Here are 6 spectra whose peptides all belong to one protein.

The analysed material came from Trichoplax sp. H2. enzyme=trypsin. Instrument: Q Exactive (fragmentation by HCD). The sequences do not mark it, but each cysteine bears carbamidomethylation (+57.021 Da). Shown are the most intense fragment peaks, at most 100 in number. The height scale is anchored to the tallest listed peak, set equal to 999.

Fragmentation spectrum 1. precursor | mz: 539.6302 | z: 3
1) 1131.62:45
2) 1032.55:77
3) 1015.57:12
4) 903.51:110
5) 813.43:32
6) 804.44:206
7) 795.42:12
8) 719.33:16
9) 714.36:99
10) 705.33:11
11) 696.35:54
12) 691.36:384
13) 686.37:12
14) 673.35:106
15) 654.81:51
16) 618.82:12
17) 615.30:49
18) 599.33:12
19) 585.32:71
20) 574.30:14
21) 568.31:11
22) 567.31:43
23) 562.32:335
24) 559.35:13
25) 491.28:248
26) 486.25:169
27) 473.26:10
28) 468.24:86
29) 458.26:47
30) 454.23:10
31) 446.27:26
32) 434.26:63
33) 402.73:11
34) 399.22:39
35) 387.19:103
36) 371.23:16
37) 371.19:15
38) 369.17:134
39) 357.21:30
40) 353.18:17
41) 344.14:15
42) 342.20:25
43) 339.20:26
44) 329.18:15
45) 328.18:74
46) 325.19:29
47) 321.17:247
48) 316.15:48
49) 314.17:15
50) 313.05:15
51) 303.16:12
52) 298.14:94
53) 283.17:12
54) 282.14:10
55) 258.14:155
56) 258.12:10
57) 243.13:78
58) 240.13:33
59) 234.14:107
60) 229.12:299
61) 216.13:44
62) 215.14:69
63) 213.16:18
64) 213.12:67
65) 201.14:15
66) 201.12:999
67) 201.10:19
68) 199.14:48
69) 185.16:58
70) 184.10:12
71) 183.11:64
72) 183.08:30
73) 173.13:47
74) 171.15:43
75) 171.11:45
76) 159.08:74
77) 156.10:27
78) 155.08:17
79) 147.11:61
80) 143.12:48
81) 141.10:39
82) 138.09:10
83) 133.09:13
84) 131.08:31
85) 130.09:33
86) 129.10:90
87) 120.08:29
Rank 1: DLSAVVEVLEAGLSSK, probability 0.99
Labelled peaks: 201.12 a2; 691.36 y7; 562.32 y6; 229.12 b2; 491.28 y5; 321.17 y3; 804.44 y8; 486.25 b5; 258.14 internal SAV; 369.17 b4-H2O; 903.51 y9; 234.14 y2; 673.35 y7-H2O; 387.19 b4; 714.36 b7; 298.14 b3-H2O; 129.10 y1-H2O; 468.24 b5-H2O; 243.13 internal LE; 1032.55 y10; 159.08 internal SA; 328.18 internal VVE; 585.32 b6; 215.14 internal LE-CO; 434.26 y4; 147.11 y1; 185.16 internal VL-CO; 696.35 b7-H2O; 143.12 internal AV-CO; 199.14 internal VV; 316.15 b3; 458.26 a5; 171.11 internal AV; 1131.62 y11; 216.13 y2-H2O; 171.15 internal VV-CO; 567.31 b6-H2O; 399.22 internal AVVE; 240.13 internal SAV-H2O; 130.09 y1-NH3; 813.43 b8; 131.08 internal SA-CO; 357.21 internal SAVV; 342.20 internal EVL; 213.16 internal VL; 371.23 internal LSAV; 314.17 internal LEA; 371.19 internal LEAG; 795.42 b8-H2O; 686.37 y14-NH3(2+); 303.16 y3-H2O; 402.73 y8(2+); 473.26 y5-H2O

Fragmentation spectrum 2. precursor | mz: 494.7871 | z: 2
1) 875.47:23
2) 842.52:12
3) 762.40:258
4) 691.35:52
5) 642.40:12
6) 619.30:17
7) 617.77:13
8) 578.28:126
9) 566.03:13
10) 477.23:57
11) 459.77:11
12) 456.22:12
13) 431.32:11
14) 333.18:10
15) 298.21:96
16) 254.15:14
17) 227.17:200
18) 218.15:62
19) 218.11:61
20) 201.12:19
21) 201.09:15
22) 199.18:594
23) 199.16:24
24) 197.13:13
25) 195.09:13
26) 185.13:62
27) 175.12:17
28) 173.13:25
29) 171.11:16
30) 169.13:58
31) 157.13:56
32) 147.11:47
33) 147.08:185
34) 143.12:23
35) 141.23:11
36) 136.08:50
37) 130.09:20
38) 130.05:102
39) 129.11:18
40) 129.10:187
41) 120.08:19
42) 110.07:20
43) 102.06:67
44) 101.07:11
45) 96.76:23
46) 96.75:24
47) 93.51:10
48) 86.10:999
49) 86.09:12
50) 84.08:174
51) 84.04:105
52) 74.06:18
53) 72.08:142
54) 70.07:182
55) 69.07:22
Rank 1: IIALTGSDAK, probability 0.99
Labelled peaks: 86.10 imm(L/I); 199.18 a2; 762.40 y8; 227.17 b2; 129.10 y1-H2O; 84.08 imm(K-NH3); 578.28 y6; 298.21 b3; 185.13 internal IA; 218.15 y2; 477.23 y5; 157.13 internal IA-CO; 147.11 y1; 130.09 y1-NH3; 201.12 y2-NH3; 74.06 imm(T); 333.18 y3

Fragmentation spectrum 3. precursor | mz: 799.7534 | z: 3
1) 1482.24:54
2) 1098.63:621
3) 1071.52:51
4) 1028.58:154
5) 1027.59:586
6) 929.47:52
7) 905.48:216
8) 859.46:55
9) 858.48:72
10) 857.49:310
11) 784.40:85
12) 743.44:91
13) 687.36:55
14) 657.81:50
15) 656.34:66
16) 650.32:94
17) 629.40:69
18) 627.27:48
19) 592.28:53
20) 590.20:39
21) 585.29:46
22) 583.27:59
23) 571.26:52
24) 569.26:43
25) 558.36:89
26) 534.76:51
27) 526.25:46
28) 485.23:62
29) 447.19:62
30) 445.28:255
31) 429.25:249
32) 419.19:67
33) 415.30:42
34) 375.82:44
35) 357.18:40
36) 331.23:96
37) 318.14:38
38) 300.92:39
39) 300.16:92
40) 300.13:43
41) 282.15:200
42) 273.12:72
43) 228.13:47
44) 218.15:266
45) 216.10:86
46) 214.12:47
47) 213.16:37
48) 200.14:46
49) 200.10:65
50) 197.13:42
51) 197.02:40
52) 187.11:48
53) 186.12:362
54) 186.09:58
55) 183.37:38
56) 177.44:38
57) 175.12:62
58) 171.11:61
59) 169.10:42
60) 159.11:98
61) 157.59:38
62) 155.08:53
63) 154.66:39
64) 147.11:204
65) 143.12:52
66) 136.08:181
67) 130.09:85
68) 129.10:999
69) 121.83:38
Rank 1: GGGKPTSAQGSGTNVAGLNNALNLAK, probability 0.99
Labelled peaks: 129.10 y1-H2O; 1098.63 y11; 1027.59 y10; 186.12 internal GK; 857.49 y8; 218.15 y2; 445.28 y4; 429.25 y8(2+); 147.11 y1; 282.15 b4-H2O; 331.23 y3; 650.32 b15(2+); 300.16 b4; 743.44 y7; 558.36 y5; 216.10 internal TN; 784.40 b9; 130.09 y1-NH3; 273.12 internal QGS; 629.40 y6; 656.34 b8; 200.10 internal AQ; 485.23 internal PTSAQ; 171.11 internal VA; 186.09 internal QG; 592.28 b14-NH3(2+); 143.12 internal VA-CO; 534.76 b13-H2O(2+); 228.13 internal LN; 214.12 internal NV; 200.14 y2-H2O; 585.29 b7; 300.13 internal NNA

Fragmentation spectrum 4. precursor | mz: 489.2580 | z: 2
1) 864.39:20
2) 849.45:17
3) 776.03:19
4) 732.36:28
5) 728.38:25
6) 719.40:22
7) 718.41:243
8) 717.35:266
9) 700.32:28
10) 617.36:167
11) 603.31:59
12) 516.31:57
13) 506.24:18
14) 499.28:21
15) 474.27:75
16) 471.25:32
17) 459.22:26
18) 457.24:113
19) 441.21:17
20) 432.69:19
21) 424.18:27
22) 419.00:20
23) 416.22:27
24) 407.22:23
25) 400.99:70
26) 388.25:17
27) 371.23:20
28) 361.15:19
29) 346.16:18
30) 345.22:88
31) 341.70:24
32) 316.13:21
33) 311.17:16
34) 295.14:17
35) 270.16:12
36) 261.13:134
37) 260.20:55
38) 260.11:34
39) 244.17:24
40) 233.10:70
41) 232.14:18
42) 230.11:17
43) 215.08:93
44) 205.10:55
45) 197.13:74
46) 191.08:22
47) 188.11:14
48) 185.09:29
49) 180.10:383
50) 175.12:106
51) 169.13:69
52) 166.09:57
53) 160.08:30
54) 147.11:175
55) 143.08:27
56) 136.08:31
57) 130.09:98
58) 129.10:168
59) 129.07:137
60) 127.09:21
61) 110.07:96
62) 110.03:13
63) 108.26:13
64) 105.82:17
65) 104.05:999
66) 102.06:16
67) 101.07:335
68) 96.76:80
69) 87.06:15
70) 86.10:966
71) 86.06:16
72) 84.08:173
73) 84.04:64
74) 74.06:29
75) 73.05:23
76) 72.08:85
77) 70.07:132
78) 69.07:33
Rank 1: GAMTTQQIK, probability 0.99
Labelled peaks: 104.05 imm(M); 86.10 imm(L/I); 101.07 a2; 718.41 y6; 147.11 y1; 84.08 imm(K-NH3); 129.10 y1-H2O; 617.36 y5; 129.07 b2; 130.09 y1-NH3; 215.08 internal MT-H2O; 233.10 internal MT; 84.04 imm(Q-NH3); 516.31 y4; 205.10 internal MT-CO; 260.20 y2; 260.11 b3; 74.06 imm(T); 416.22 y7-H2O(2+); 459.22 internal TTQQ; 499.28 y4-NH3; 371.23 y3-NH3; 361.15 b4; 849.45 y7; 388.25 y3; 230.11 internal TQ
Probably mixed in: IM(ox)NEEGLR/2 at m/z 489.24, with 175.12 y1; 261.13 b2; 345.22 y3; 474.27 y4; 603.31 y5; 717.35 y6; 864.39 y7

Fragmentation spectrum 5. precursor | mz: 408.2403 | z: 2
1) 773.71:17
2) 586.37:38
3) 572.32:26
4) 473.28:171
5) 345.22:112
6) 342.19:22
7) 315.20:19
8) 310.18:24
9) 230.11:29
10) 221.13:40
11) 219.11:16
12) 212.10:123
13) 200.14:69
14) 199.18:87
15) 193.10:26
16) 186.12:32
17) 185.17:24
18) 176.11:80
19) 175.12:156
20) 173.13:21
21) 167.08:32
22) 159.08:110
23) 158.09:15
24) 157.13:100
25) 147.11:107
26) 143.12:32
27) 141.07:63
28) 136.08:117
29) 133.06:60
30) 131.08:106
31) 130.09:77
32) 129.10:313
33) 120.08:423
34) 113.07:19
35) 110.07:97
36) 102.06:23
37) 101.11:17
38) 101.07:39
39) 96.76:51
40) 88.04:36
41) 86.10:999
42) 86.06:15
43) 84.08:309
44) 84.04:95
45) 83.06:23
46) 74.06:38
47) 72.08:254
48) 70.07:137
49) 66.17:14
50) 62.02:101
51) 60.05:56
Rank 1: ASAIQGLR, probability 0.98
Labelled peaks: 86.10 imm(L/I); 473.28 y4; 175.12 y1; 212.10 b3-H2O; 345.22 y3; 159.08 b2; 131.08 a2; 84.04 imm(Q-NH3); 141.07 b2-H2O; 60.05 imm(S); 101.07 imm(Q); 586.37 y5; 230.11 b3; 158.09 y1-NH3

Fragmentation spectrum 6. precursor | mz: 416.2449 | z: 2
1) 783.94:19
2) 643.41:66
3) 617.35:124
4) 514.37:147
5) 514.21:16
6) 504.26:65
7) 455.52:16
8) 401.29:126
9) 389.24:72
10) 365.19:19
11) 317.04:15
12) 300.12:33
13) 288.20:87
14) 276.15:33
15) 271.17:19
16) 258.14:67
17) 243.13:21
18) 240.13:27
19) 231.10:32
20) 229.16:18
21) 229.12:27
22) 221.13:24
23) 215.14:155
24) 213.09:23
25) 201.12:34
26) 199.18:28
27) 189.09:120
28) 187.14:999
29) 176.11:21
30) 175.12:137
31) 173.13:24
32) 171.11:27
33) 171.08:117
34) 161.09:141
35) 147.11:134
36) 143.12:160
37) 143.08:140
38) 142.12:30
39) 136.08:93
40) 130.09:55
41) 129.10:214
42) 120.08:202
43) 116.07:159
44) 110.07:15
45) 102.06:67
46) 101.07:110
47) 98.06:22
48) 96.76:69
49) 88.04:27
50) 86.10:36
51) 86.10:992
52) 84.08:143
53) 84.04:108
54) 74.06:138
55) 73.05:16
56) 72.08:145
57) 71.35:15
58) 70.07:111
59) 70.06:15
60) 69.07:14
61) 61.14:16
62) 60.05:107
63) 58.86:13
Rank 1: TIIDIEK, probability 0.99
Labelled peaks: 187.14 a2; 86.10 imm(L/I); 129.10 y1-H2O; 215.14 b2; 84.08 imm(K-NH3); 74.06 a1; 147.11 y1; 617.35 y5; 84.04 imm(E-H2O); 389.24 y3; 258.14 y2-H2O; 102.06 imm(E); 504.26 y4; 130.09 y1-NH3; 201.12 internal ID-CO; 276.15 y2; 88.04 imm(D); 229.12 internal ID; 243.13 internal IE

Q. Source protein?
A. Alanine--tRNA ligase (TRIADDRAFT_23916, B3RVT0, Trichoplax adhaerens).

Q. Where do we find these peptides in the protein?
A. GAMTTQQIK (639-647), ASAIQGLR (673-680), IIALTGSDAK (749-758), TIIDIEK (819-825), DLSAVVEVLEAGLSSK (848-863), GGGKPTSAQGSGTNVAGLNNALNLAK (925-950).

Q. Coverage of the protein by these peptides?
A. In residues: 76 of 959, or 8%.